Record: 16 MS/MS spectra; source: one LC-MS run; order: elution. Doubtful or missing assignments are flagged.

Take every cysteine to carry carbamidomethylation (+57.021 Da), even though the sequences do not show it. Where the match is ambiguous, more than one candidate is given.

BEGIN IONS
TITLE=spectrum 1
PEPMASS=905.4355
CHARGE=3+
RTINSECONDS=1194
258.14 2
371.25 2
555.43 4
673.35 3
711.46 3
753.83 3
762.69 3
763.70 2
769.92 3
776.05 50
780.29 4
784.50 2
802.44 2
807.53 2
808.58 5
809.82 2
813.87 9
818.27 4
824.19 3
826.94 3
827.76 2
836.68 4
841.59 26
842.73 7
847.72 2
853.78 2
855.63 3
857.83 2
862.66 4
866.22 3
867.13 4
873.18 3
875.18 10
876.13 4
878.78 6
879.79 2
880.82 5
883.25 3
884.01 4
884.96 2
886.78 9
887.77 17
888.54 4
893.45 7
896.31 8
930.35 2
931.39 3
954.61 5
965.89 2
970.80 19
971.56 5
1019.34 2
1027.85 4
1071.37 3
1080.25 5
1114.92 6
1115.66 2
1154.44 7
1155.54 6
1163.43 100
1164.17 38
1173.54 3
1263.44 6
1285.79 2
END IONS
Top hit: STSLPSSN(+0.98)PHFHHGCIVANDVSPPR (85%) / other (15%)
Mods: deamidation on N8
From protein: SAM-dependent MTase RsmB/NOP-type domain-containing protein (Tb05.3C6.540, Q582C3)
Residues: 337-361
Species: Trypanosoma brucei
Neutral mass: 2713.285 Da
Residues whose order the peaks leave open: S1-S3, P5-N8, P9-H12, H13-I16, V17-A18, N19-S22, P23-R25
What each peak is: 784.50 y7 | 954.61 y9 | 711.46 y13^2 | 970.80 y17^2 | 1163.43 y21^2 | 776.05 y21^3 | 813.87 y22^3 | 1173.54 b22^2 | 258.14 b3-H2O | 371.25 b4-H2O | 841.59 b24-H2O^3

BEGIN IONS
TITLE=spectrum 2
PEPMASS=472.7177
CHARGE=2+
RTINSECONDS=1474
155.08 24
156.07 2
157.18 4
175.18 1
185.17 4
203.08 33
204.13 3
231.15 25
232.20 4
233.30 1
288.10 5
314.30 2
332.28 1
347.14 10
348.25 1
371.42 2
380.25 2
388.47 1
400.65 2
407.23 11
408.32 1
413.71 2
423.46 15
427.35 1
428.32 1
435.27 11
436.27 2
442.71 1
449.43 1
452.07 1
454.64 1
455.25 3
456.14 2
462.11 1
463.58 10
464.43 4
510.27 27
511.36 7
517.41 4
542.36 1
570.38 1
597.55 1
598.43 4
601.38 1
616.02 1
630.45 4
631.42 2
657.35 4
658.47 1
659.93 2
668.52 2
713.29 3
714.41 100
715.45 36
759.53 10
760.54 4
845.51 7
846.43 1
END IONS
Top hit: VMGFYN(+0.98)GR (99%)
Mods: deamidation on N6
From protein: Uncharacterized protein (Tb10.406.0510, Q389T7)
Residues: 281-288
Species: Trypanosoma brucei
Neutral mass: 943.421 Da
Residues whose order the peaks leave open: G7-R8
What each peak is: 232.20 y2 | 347.14 y3 | 510.27 y4 | 657.35 y5 | 714.41 y6 | 845.51 y7 | 423.46 y7^2 | 231.15 b2 | 288.10 b3 | 435.27 b4 | 598.43 b5 | 713.29 b6 | 157.18 y1-H2O | 203.08 a2 | 407.23 a4 | 463.58 precursor-H2O^2 | 436.27 b4 isotope | 511.36 y4 isotope | 658.47 y5 isotope | 715.45 y6 isotope | 846.43 y7 isotope

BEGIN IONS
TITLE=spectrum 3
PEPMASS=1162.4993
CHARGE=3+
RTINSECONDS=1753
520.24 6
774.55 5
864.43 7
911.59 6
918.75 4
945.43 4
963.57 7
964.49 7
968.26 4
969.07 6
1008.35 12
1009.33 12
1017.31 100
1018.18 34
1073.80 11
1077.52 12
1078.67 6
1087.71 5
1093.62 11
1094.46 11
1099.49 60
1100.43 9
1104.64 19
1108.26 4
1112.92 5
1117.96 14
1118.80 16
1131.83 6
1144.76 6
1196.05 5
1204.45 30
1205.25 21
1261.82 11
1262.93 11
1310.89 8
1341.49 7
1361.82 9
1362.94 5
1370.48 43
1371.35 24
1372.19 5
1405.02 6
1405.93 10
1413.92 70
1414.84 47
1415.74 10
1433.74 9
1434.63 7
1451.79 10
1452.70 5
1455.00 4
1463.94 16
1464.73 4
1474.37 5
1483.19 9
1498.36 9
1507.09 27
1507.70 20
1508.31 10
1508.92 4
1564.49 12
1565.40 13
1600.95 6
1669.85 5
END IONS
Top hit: MGPADSVSGCDSSSLPN(+0.98)NCGNYHLVTKDDEEK selected as M+1 (50%) / MGPADSVSGCDSSSLPNNCGN(+0.98)YHLVTKDDEEK selected as M+1 (20%) / MGPADSVSGCDSSSLPNN(+0.98)CGNYHLVTKDDEEK selected as M+1 (20%)
From protein: TRUD domain-containing protein (Tb11.02.3800, Q385G9)
Residues: 411-442
Species: Trypanosoma brucei
Neutral mass: 3484.476 Da (M+1 peak)
What each peak is for the first candidate: 520.24 y4 | 864.43 y7 | 963.57 y8 | 911.59 y15^2 | 969.07 y16^2 | 1017.31 y17^2 | 1073.80 y18^2 | 1117.96 y19^2 | 1204.45 y21^2 | 1370.48 y24^2 | 1413.92 y25^2 | 1463.94 y26^2 | 1507.09 y27^2 | 1564.49 y28^2 | 1099.49 y30^3 | 1118.80 y31^3 | 1077.52 b11 | 1451.79 b15 | 1310.89 b25^2 | 1483.19 b28^2 | 1669.85 b31^2 | 1498.36 y27-H2O^2 | 1261.82 b24^2 or y22^2 | 1361.82 b26^2 or y24-H2O^2 | 1078.67 b11 isotope | 1452.70 b15 isotope

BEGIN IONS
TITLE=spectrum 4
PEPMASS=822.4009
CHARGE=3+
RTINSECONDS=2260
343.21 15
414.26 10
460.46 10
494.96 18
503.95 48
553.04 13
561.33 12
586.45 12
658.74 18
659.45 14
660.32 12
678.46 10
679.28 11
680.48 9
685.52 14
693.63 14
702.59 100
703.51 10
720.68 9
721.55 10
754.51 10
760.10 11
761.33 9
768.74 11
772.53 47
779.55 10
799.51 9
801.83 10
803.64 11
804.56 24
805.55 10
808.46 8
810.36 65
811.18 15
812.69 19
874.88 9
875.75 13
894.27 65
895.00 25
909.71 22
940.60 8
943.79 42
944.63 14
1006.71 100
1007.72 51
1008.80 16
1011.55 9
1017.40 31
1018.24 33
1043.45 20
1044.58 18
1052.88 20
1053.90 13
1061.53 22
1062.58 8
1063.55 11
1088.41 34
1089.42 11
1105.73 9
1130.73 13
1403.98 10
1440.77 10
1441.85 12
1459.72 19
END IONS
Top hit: ECAAFVMHDSPN(+0.98)VPHSVLLANR (60%) / ECAAFVMHDSPNVPHSVLLANR selected as M+1 (30%)
The extra dalton could be deamidation or an isotope peak.
From protein: SAM-dependent MTase RsmB/NOP-type domain-containing protein (Tb05.3C6.540, Q582C3)
Residues: 259-280
Species: Trypanosoma brucei
Neutral mass: 2464.181 Da
What each peak is for the first candidate: 586.45 y5 | 685.52 y6 | 772.53 y7 | 909.71 y8 | 1006.71 y9 | 503.95 y9^2 | 1105.73 y10 | 659.45 y12^2 | 894.27 y16^2 | 943.79 y17^2 | 1017.40 y18^2 | 678.46 b6 | 1061.53 b9 | 1459.72 b13 | 940.60 b17^2 | 754.51 y7-H2O | 414.26 b4-H2O | 561.33 b5-H2O | 721.55 b13-H2O^2 | 1007.72 y9 isotope | 1062.58 b9 isotope

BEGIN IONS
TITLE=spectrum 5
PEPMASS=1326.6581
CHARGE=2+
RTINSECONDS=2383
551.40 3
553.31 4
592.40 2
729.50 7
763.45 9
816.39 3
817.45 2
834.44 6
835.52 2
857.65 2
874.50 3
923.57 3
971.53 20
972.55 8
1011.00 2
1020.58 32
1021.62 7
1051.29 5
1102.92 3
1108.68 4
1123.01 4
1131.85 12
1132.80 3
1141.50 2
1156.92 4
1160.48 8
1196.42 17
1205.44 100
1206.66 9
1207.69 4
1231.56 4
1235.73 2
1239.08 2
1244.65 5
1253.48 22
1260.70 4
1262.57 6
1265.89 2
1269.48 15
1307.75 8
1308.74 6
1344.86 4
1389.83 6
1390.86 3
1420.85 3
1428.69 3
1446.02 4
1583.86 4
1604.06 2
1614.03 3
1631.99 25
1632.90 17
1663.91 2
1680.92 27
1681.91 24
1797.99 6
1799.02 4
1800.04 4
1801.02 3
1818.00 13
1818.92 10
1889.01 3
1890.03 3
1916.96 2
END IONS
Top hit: GGKPPNPSVHPYLTGEPCPLYGWK selected as M+1 (99%)
Mods: only the fixed ones
From protein: Uncharacterized protein (Tb11.01.1600, Q383U6)
Residues: 110-133
Species: Trypanosoma brucei
Neutral mass: 2651.302 Da (M+1 peak)
Residues whose order the peaks leave open: P4-N6, P7-S8, G15-E16, P19-L20
What each peak is: 553.31 y4 | 763.45 y6 | 923.57 y7 | 1020.58 y8 | 1307.75 y11 | 1420.85 y12 | 1583.86 y13 | 1680.92 y14 | 1818.00 y15 | 1916.96 y16 | 1051.29 y18^2 | 1205.44 y21^2 | 1269.48 y22^2 | 551.40 b6 | 834.44 b9 | 971.53 b10 | 1231.56 b12 | 1344.86 b13 | 1446.02 b14 | 1631.99 b16 | 1889.01 b18 | 1131.85 b21^2 | 1160.48 b22^2 | 1253.48 b23^2 | 1663.91 y14-NH3 | 1196.42 y21-H2O^2 | 1428.69 b14-NH3 | 1614.03 b16-H2O | 835.52 b9 isotope | 972.55 b10 isotope | 1021.62 y8 isotope | 1308.74 y11 isotope | 1632.90 b16 isotope | 1681.91 y14 isotope | 1818.92 y15 isotope | 1890.03 b18 isotope

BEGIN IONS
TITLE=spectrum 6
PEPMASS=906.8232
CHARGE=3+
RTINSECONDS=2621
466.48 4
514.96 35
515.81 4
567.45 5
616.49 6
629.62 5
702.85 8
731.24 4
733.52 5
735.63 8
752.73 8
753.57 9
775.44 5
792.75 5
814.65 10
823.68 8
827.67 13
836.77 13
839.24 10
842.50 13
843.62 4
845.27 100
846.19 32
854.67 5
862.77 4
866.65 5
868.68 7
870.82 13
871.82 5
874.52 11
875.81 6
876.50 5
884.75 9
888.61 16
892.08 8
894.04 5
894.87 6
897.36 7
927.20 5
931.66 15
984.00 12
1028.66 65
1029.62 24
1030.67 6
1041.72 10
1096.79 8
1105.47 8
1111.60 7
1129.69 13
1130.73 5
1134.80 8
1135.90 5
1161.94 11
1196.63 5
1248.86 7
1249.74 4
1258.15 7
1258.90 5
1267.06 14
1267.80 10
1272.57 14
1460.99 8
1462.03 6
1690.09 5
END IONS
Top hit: NAPLLQDLIRN(+0.98)PDKTPPTSAVSVDR (80%) / NAPLLQDLIRNPDKTPPTSAVSVDR selected as M+1 (5%)
The extra dalton could be deamidation or an isotope peak.
From protein: Dehydrogenase-like protein (Tb03.27F10.410, Q57WY0)
Residues: 238-262
Species: Trypanosoma brucei
Neutral mass: 2717.448 Da
What each peak is for the first candidate: 733.52 y7 | 931.66 y9 | 466.48 y9^2 | 1028.66 y10 | 514.96 y10^2 | 1129.69 y11 | 870.82 y16^2 | 984.00 y18^2 | 1041.72 y19^2 | 1105.47 y20^2 | 1161.94 y21^2 | 1267.06 y23^2 | 845.27 y23^3 | 1134.80 b10 | 894.87 b16^2 | 1272.57 b24^2 | 1111.60 y11-H2O | 1029.62 y10 isotope | 1130.73 y11 isotope | 1135.90 b10 isotope

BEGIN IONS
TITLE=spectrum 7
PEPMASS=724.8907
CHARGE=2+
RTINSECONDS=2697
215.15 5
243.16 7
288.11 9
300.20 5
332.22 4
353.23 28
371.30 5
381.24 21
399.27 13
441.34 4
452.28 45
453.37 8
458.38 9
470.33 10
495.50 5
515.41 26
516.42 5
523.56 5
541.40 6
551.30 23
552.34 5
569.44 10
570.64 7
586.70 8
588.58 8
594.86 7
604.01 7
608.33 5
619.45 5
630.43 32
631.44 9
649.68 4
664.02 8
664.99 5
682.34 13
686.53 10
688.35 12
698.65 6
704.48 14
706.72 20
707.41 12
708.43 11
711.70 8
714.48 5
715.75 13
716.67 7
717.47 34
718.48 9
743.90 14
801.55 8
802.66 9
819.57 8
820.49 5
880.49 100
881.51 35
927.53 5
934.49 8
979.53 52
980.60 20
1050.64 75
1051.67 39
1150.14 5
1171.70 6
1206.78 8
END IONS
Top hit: EIGVAVYSN(+0.98)GGLIR (99%)
Mods: deamidation on N9
From protein: Uncharacterized protein (Tb10.70.4850, Q38BW5)
Residues: 24-37
Species: Trypanosoma brucei
Neutral mass: 1447.767 Da
Residues whose order the peaks leave open: E1-I2, G11-R14
What each peak is: 458.38 y4 | 515.41 y5 | 630.43 y6 | 717.47 y7 | 880.49 y8 | 979.53 y9 | 1050.64 y10 | 1206.78 y12 | 604.01 y12^2 | 243.16 b2 | 300.20 b3 | 399.27 b4 | 470.33 b5 | 569.44 b6 | 819.57 b8 | 934.49 b9 | 441.34 y4-NH3 | 381.24 b4-H2O | 452.28 b5-H2O | 551.30 b6-H2O | 714.48 b7-H2O | 801.55 b8-H2O | 215.15 a2 | 371.30 a4 | 541.40 a6 | 704.48 a7 | 715.75 precursor-H2O^2 | 453.37 b5-H2O isotope | 516.42 y5 isotope | 631.44 y6 isotope | 718.48 y7 isotope | 820.49 b8 isotope | 881.51 y8 isotope | 980.60 y9 isotope | 1051.67 y10 isotope

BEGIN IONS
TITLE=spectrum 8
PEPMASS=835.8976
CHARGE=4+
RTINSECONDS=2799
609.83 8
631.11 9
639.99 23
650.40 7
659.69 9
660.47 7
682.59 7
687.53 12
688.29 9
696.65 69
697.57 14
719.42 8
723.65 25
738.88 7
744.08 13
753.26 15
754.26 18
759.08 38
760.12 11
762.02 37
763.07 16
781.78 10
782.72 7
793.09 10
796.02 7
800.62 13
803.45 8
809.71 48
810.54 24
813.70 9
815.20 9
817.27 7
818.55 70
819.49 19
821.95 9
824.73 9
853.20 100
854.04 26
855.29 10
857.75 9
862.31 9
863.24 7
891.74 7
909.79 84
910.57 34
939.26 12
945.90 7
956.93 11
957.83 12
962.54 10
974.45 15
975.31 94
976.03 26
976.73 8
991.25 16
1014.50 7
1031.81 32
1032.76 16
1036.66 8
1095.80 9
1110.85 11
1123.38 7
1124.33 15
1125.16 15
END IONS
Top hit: RYEQAANEMGQLMLSTAQVSSESAGKGGGEPR selected as M+1 (75%) / RYEQAANEMGQLMLSTAQ(+0.98)VSSESAGKGGGEPR (10%) / other (15%)
The extra dalton could be deamidation or an isotope peak.
From protein: AB hydrolase-1 domain-containing protein (Tb07.15M23.630, Q57Y49)
Residues: 337-368
Species: Trypanosoma brucei
Neutral mass: 3339.561 Da (M+1 peak)
What each peak is for the first candidate: 609.83 y13^2 | 759.08 y16^2 | 809.71 y17^2 | 853.20 y18^2 | 909.79 y19^2 | 975.31 y20^2 | 1031.81 y21^2 | 1095.80 y22^2 | 1124.33 y23^2 | 719.42 b6 | 962.54 b8 | 639.99 b11^2 | 696.65 b12^2 | 762.02 b13^2 | 818.55 b14^2

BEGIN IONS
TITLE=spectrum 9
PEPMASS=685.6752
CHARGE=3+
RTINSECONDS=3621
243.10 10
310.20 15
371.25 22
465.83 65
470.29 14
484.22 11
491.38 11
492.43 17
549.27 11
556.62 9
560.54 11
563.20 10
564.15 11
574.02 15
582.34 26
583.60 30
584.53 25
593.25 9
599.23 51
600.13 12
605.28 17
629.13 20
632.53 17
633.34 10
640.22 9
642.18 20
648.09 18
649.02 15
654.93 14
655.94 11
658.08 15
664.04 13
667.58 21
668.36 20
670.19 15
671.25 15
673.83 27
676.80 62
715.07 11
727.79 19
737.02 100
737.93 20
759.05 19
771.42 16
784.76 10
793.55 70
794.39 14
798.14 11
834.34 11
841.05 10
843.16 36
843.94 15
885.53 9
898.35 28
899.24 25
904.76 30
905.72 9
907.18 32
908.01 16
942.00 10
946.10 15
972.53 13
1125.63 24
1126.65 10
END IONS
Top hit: IEQVLPPDPSAVTFFQTK + a calcium ion in place of two protons (+37.947 Da) (site open) (90%)
From protein: Uncharacterized protein (Tb11.01.6620, Q381T7)
Residues: 396-413
Species: Trypanosoma brucei
Neutral mass: 2054.004 Da
What each peak is: 771.42 y6 | 1125.63 y10 | 563.20 y10^2 | 640.22 y11^2 | 737.02 y13^2 | 793.55 y14^2 | 843.16 y15^2 | 907.18 y16^2 | 243.10 b2 | 371.25 b3 | 470.29 b4 | 465.83 b8^2 | 593.25 b11^2 | 904.76 b16^2 | 1126.65 y10 isotope

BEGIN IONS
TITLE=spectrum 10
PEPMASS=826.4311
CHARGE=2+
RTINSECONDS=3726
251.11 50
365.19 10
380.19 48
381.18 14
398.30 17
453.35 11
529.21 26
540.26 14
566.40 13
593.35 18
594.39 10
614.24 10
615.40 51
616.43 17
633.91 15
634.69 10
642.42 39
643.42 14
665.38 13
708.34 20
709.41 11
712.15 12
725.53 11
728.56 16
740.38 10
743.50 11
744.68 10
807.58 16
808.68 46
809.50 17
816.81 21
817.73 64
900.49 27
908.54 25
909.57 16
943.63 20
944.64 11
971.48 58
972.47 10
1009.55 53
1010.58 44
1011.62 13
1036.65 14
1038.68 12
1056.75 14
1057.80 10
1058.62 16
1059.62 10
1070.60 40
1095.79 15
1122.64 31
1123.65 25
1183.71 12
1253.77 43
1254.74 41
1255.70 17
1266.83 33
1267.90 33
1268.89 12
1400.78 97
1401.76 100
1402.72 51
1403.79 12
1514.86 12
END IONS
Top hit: HLFMLTTVDIDAFK selected as M+1 (99%)
Mods: none
From protein: Uncharacterized protein (Tb11.02.5670, Q384N9)
Residues: 87-100
Species: Trypanosoma brucei
Neutral mass: 1650.848 Da (M+1 peak)
Residues whose order the peaks leave open: H1-L2, I10-D11, A12-K14
What each peak is: 365.19 y3 | 593.35 y5 | 708.34 y6 | 807.58 y7 | 908.54 y8 | 1009.55 y9 | 1122.64 y10 | 1253.77 y11 | 1400.78 y12 | 251.11 b2 | 398.30 b3 | 529.21 b4 | 642.42 b5 | 743.50 b6 | 943.63 b8 | 1058.62 b9 | 380.19 b3-H2O | 725.53 b6-H2O | 816.81 precursor-H2O^2 | 381.18 b3-H2O isotope | 643.42 b5 isotope | 709.41 y6 isotope | 909.57 y8 isotope | 944.64 b8 isotope | 1010.58 y9 isotope | 1059.62 b9 isotope | 1123.65 y10 isotope | 1254.74 y11 isotope | 1401.76 y12 isotope

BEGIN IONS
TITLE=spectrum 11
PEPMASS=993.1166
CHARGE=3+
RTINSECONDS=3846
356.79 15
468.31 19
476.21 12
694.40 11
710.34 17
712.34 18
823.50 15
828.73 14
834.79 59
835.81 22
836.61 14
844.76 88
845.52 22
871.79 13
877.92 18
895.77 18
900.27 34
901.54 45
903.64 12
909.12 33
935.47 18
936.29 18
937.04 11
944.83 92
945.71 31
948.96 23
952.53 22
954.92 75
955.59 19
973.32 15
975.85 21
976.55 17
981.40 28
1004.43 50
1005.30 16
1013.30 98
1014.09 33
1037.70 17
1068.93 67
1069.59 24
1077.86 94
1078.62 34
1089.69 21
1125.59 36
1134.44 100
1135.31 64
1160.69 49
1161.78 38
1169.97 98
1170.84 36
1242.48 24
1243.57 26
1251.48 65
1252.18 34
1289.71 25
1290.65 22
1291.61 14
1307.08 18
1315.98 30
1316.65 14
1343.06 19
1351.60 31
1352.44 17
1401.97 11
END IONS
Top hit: DCAEYALEHAEPLGFWFIDEDHRR selected as M+1 (99%)
Mods: only the fixed ones
From protein: Uncharacterized protein (Tb09.160.3800, Q38F25)
Residues: 165-188
Species: Trypanosoma brucei
Neutral mass: 2976.328 Da (M+1 peak)
Residues whose order the peaks leave open: D1-C2, P12-D19, E20-D21, H22-R23
What each peak is: 468.31 y3 | 712.34 y5 | 356.79 y5^2 | 844.76 y13^2 | 909.12 y14^2 | 944.83 y15^2 | 1013.30 y16^2 | 1077.86 y17^2 | 1134.44 y18^2 | 1169.97 y19^2 | 1251.48 y20^2 | 834.79 y20^3 | 1315.98 y21^2 | 1351.60 y22^2 | 901.54 y22^3 | 476.21 b4 | 710.34 b6 | 823.50 b7 | 952.53 b8 | 1289.71 b11 | 1401.97 b23^2 | 1160.69 b10 or y19-H2O^2 | 1290.65 b11 isotope

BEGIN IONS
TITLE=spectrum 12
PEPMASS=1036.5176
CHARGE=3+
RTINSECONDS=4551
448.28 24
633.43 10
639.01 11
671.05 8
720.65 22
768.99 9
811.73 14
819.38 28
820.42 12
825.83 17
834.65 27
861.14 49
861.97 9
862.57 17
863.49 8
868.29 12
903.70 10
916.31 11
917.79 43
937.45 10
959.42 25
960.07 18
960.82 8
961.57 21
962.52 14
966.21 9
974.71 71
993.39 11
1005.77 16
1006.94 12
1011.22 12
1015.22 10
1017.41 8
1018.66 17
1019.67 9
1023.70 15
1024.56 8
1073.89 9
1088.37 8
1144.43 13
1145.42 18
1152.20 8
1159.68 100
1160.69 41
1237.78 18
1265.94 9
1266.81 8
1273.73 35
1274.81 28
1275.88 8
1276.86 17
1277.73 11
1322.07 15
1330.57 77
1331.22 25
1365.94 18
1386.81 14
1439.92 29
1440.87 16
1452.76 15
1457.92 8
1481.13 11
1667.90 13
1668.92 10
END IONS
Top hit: VPGQHGDGNVPAFYPIAINPGWWGQPFGK selected as M+1 (50%) / VPGQHGDGN(+0.98)VPAFYPIAINPGWWGQPFGK (35%) / VPGQ(+0.98)HGDGNVPAFYPIAINPGWWGQPFGK (10%)
The extra dalton could be deamidation or an isotope peak.
From protein: Uncharacterized protein (Tb11.57.0002, Q386U3)
Residues: 19-47
Species: Trypanosoma brucei
Neutral mass: 3106.531 Da (M+1 peak)
What each peak is for the first candidate: 448.28 y4 | 633.43 y6 | 819.38 y7 | 1005.77 y8 | 1159.68 y10 | 1273.73 y11 | 1386.81 y12 | 1457.92 y13 | 1667.90 y15 | 834.65 y15^2 | 916.31 y16^2 | 1073.89 y19^2 | 862.57 b9 | 961.57 b10 | 1276.86 b13 | 639.01 b13^2 | 720.65 b14^2 | 768.99 b15^2 | 861.14 b17^2 | 917.79 b18^2 | 974.71 b19^2 | 1237.78 b23^2 | 1330.57 b25^2 | 1481.13 b28^2 | 1439.92 b14 or y13-H2O | 820.42 y7 isotope | 863.49 b9 isotope | 962.52 b10 isotope | 1006.94 y8 isotope | 1160.69 y10 isotope | 1274.81 y11 isotope | 1277.73 b13 isotope | 1668.92 y15 isotope

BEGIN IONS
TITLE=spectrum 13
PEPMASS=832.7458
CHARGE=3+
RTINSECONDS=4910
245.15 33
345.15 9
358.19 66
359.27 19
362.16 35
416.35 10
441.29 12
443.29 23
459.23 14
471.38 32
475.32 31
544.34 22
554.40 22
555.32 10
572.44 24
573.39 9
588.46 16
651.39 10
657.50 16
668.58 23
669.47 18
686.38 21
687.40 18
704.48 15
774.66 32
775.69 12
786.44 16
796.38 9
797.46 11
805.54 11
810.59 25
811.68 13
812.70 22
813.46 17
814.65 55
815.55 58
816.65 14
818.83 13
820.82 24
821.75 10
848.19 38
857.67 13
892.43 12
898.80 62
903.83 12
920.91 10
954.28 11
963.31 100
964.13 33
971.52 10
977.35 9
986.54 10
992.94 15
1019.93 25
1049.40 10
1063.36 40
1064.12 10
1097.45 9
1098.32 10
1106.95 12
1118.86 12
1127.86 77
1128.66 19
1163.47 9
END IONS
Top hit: IEESLETFPEELAEAELQLQR with a sodium ion in place of a proton (+21.982 Da); the site is not settled (90%)
From protein: Uncharacterized protein (Tb08.28L1.130, Q57YZ6)
Residues: 160-180
Species: Trypanosoma brucei
Neutral mass: 2495.216 Da
What each peak is: 416.35 y3 | 544.34 y4 | 657.50 y5 | 786.44 y6 | 857.67 y7 | 986.54 y8 | 774.66 y13^2 | 848.19 y14^2 | 898.80 y15^2 | 963.31 y16^2 | 1019.93 y17^2 | 1063.36 y18^2 | 1127.86 y19^2 | 459.23 b4 | 572.44 b5 | 588.46 b10^2 | 977.35 b17^2 | 1097.45 b19^2 | 441.29 b4-H2O | 573.39 b5 isotope

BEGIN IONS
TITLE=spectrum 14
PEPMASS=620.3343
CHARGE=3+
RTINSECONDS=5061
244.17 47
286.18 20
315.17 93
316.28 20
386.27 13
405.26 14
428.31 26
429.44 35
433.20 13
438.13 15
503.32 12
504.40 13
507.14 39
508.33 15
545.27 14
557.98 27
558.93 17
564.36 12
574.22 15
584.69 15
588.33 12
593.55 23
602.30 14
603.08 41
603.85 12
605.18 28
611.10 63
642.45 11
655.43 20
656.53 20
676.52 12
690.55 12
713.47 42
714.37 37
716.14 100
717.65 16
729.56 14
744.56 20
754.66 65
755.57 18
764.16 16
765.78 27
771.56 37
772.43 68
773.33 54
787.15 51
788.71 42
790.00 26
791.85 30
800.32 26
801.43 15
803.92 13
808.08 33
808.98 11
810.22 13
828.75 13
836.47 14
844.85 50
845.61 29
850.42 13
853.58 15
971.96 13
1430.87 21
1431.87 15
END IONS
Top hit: GLDFPDVTCVVNLIAPK selected as M+1 (99%)
Mods: only the fixed ones
From protein: Probable eukaryotic initiation factor 4A (Tb11.01.0610, Q384E1)
Residues: 434-450
Species: Trypanosoma brucei
Neutral mass: 1857.981 Da (M+1 peak)
Residues whose order the peaks leave open: G1-L2, P5-V7, N12-L13, P16-K17
What each peak is: 244.17 y2 | 315.17 y3 | 428.31 y4 | 655.43 y6 | 754.66 y7 | 853.58 y8 | 507.14 y9^2 | 557.98 y10^2 | 713.47 y13^2 | 787.15 y14^2 | 844.85 y15^2 | 286.18 b3 | 433.20 b4 | 744.56 b7 | 503.32 b9^2 | 602.30 b11^2 | 1430.87 b13 | 716.14 b13^2 | 772.43 b14^2 | 808.08 b15^2 | 593.55 b11-H2O^2 | 405.26 a4 | 755.57 y7 isotope | 1431.87 b13 isotope

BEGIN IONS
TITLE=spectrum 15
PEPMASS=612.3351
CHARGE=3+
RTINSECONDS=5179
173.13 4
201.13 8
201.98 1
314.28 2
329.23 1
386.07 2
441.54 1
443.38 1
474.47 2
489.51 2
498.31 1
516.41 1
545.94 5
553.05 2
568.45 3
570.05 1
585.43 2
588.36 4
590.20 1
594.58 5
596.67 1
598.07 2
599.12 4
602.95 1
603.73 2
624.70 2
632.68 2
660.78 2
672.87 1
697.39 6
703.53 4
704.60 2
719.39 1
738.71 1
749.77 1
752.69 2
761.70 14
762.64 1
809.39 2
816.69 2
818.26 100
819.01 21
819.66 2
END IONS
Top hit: TVLEEALAVALDVNTVR and a sodium ion in place of a proton (+21.982 Da), position not fixed by the fragments (90%)
From protein: tRNA pseudouridine synthase A-like protein (Tb10.61.0690, Q387U9)
Residues: 242-258
Species: Trypanosoma brucei
Neutral mass: 1833.983 Da
What each peak is: 489.51 y4 | 588.36 y5 | 703.53 y6 | 816.69 y7 | 761.70 y14^2 | 818.26 y15^2 | 201.13 b2 | 594.58 b5 | 624.70 b12^2 | 173.13 a2 | 704.60 y6 isotope

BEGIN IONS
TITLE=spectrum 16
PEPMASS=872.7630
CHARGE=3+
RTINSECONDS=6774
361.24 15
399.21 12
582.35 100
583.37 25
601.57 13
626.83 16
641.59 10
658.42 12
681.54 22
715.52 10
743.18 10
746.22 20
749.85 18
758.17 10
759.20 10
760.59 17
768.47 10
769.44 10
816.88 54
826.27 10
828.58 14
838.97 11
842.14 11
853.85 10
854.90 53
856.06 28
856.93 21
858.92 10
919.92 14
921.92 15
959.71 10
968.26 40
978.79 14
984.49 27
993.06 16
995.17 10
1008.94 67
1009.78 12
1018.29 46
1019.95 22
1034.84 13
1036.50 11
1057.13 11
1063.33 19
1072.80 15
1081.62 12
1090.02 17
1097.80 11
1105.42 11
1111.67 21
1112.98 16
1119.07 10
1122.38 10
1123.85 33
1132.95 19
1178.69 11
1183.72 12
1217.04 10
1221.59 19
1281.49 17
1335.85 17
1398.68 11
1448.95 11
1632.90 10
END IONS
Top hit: GFFPEPAECWLAILTDSVPFYR selected as M+1 (90%)
Mods: only the fixed ones
From protein: Methyltransferase type 11 domain-containing protein (Tb09.211.4450, Q38D66)
Residues: 34-55
Species: Trypanosoma brucei
Neutral mass: 2615.267 Da (M+1 peak)
Residues whose order the peaks leave open: G1-F3, P4-E5, P6-A7, E8-W10, A12-I13, T15-D16, P19-R22
What each peak is: 582.35 y4 | 681.54 y5 | 768.47 y6 | 984.49 y8 | 1097.80 y9 | 641.59 y11^2 | 1019.95 y17^2 | 1132.95 y19^2 | 746.22 b7 | 1221.59 b10 | 816.88 b14^2 | 968.26 b17^2 | 1123.85 y19-H2O^2 | 1008.94 b18-H2O^2 | 1057.13 b19-H2O^2 | 583.37 y4 isotope

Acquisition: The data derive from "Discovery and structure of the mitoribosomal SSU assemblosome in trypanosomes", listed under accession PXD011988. Species of origin: Trypanosoma brucei brucei TREU927. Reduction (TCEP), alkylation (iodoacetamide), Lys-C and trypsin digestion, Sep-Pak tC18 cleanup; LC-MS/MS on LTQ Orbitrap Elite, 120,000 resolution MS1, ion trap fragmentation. Experimental condition: strain: TREU927; material: affinity-purified mitoribosomal small subunit assembly intermediate. The digesting enzyme was trypsin. Acquisition instrument: LTQ Orbitrap Elite. The fragment scans are low resolution (about ±0.5 m/z).